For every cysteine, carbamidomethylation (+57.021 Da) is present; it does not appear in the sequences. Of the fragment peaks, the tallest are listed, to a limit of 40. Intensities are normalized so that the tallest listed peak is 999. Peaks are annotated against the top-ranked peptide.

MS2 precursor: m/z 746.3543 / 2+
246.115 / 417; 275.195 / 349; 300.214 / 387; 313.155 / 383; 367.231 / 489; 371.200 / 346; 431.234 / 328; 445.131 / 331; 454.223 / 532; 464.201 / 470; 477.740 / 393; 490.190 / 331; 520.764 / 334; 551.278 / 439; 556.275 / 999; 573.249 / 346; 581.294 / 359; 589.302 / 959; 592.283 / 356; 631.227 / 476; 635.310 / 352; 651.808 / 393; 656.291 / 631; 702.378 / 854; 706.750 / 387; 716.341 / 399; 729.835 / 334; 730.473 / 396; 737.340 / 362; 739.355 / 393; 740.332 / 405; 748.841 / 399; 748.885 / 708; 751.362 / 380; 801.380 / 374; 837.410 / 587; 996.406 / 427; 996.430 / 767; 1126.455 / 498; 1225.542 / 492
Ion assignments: 464.201 = y4, 996.430 = y9, 367.231 = b4, 737.340 = precursor-18^2
Peptide: APVVECSITADSSR [60%]

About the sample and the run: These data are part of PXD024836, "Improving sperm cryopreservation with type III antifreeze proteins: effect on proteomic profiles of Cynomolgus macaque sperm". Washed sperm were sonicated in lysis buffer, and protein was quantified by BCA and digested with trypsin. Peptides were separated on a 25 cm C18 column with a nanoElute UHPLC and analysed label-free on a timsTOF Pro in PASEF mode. Enzyme: trypsin. Acquisition was done on timsTOF Pro.